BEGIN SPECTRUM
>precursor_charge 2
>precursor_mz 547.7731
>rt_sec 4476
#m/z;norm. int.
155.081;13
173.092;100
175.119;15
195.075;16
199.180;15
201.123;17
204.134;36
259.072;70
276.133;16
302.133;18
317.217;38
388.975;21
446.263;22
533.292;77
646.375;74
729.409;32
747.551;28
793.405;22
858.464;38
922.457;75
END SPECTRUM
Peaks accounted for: 173.09 [b2], 533.29 [y5], 922.46 [y8], 646.38 [y6], 317.22 [y3], 204.13 [y2], 729.41 [y7-CH4SO], 446.26 [y4], 793.41 [y7], 302.13 [b3], 201.12 [internal-LS], 155.08 [b2-H2O]
Peptide call: TAEM[Oxidation]LSELGK
Estimated confidence: very strong, 99%
Elemental formula: C45H79N11O18S
Monoisotopic mass: 1093.5325 Da
Explained intensity: 71%
Backbone bonds with an ion: 7 of 9
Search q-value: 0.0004
Order not fixed by the main ion series: T1-A2, G9-K10

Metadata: The sample: organism: Trichodesmium; material: colonies of mixed morphology; setting: open ocean surface, subtropical Atlantic; extract: SDS protein extract, tryptic digest. Enzyme used for proteolysis: trypsin. MS/MS acquired on Q Exactive HF.